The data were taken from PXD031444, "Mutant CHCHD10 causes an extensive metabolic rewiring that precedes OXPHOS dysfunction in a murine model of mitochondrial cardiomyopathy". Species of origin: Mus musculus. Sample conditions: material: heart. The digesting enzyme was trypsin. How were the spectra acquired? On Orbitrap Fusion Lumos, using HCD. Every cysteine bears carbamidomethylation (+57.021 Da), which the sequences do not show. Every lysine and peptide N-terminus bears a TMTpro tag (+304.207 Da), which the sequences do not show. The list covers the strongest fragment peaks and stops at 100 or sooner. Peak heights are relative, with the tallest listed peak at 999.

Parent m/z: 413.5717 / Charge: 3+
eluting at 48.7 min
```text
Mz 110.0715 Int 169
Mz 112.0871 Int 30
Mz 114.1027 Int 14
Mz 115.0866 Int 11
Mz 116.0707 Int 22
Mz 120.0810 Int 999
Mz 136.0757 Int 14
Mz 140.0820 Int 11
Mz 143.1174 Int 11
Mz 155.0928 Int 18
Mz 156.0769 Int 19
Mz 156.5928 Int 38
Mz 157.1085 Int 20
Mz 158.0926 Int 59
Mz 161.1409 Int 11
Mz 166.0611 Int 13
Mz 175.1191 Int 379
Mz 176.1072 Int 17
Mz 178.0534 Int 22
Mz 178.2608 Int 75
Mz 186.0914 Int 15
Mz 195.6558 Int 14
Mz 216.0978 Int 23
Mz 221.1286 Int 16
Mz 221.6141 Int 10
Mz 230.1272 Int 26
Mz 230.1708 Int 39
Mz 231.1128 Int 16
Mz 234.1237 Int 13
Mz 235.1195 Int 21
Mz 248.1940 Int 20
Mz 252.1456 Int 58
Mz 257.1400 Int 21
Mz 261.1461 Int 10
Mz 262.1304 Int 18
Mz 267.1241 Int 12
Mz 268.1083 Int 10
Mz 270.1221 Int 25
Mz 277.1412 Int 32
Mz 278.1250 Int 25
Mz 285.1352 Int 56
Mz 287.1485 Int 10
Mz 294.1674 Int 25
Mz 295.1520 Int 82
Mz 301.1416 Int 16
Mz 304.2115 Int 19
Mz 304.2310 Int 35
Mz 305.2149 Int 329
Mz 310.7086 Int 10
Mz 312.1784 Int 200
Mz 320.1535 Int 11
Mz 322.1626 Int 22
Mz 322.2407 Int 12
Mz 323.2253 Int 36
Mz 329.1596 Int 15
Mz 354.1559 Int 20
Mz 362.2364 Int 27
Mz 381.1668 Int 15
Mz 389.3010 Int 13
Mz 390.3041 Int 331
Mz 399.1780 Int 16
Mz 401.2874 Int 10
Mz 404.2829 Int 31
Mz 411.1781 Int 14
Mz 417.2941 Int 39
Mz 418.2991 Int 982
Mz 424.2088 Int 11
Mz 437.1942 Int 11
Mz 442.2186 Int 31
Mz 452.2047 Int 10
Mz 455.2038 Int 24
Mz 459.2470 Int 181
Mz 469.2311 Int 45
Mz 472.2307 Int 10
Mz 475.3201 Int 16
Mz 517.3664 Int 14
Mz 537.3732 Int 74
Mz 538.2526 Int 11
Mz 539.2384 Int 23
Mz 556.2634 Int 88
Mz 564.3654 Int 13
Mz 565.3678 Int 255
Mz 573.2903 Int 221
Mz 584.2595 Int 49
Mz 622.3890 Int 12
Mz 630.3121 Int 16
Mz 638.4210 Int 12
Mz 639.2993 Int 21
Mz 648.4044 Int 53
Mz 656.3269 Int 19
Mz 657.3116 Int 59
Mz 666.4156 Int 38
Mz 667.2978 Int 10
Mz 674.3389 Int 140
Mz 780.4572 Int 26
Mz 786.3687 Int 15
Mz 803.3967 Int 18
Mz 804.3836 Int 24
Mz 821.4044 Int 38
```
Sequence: LFTNFHR, probability 99%
Calculated mass: 1237.6892 Da; Mass error: +3.3 ppm; Share of listed intensity explained: 80%; Cleavages seen: 6 of 6; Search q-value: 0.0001; Protein match: Phosphatidylinositol transfer protein alpha isoform (Pitpna, P53810); Residues: 221-227; Protein's organism: Mus musculus; Measured neutral mass: 1237.693 Da; Residues whose order the peaks leave open: none
Labelled peaks:
* 175.12 = y(1)
* 312.18 = y(2)
* 156.59 = y(2)^2
* 459.25 = y(3)
* 230.13 = y(3)^2
* 573.29 = y(4)
* 287.15 = y(4)^2
* 674.34 = y(5)
* 821.40 = y(6)
* 418.30 = b(1)
* 565.37 = b(2)
* 666.42 = b(3)
* 780.46 = b(4)
* 157.11 = y(1)-18
* 158.09 = y(1)-17
* 294.17 = y(2)-18
* 295.15 = y(2)-17
* 442.22 = y(3)-17
* 221.61 = y(3)-17^2
* 556.26 = y(4)-17
* 656.33 = y(5)-18
* 657.31 = y(5)-17
* 329.16 = y(5)-17^2
* 803.40 = y(6)-18
* 804.38 = y(6)-17
* 648.40 = b(3)-18
* 390.30 = a(1)
* 537.37 = a(2)
* 638.42 = a(3)
* 216.10 = internal-TN
* 257.14 = internal-FH-28
* 285.14 = internal-FH
* 399.18 = internal-NFH
* 110.07 = Imm-H
* 112.09 = Imm-R-17
* 120.08 = Imm-F
* 305.21 = whole tag